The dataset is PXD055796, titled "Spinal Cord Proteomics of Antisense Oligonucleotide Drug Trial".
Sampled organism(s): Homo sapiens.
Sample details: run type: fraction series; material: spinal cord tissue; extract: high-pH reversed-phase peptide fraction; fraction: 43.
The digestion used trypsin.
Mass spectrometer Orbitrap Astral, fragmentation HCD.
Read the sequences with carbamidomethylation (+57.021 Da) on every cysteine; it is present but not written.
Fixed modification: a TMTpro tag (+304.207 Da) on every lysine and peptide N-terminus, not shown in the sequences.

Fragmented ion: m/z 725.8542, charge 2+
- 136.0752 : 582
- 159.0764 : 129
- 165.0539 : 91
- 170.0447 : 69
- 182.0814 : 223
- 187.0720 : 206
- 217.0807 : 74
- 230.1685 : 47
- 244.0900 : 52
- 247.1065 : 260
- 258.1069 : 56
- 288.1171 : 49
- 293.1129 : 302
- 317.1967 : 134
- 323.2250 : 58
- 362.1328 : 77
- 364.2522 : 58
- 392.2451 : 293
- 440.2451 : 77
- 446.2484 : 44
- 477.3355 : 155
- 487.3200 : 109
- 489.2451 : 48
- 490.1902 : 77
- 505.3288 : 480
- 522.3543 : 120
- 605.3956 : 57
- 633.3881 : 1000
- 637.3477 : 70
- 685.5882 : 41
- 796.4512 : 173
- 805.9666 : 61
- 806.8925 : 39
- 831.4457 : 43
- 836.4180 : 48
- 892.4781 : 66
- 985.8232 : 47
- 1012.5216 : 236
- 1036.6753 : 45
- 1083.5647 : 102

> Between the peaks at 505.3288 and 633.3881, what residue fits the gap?
The distance between the peaks is 128.0593, which fits the residue mass of glutamine (Q), 128.0586.

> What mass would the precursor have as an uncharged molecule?
1449.694 Da = 2 × (m/z − 1.00728).

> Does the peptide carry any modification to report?
No, none to report.

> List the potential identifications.
SIQYTDAGEY [99%]

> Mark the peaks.
b3 at 633.3881; Y immonium at 136.0752; b2 at 505.3288; y2-H2O at 293.1129; b1 at 392.2451; b6 at 1012.5216; y1 at 182.0814; internal DA at 187.0720; b4 at 796.4512; a2 at 477.3355; internal DA-CO at 159.0764; b2-H2O at 487.3200; b7 at 1083.5647; internal TD at 217.0807; a1 at 364.2522; a3 at 605.3956; internal AGE at 258.1069; internal DAG at 244.0900; internal TDA at 288.1171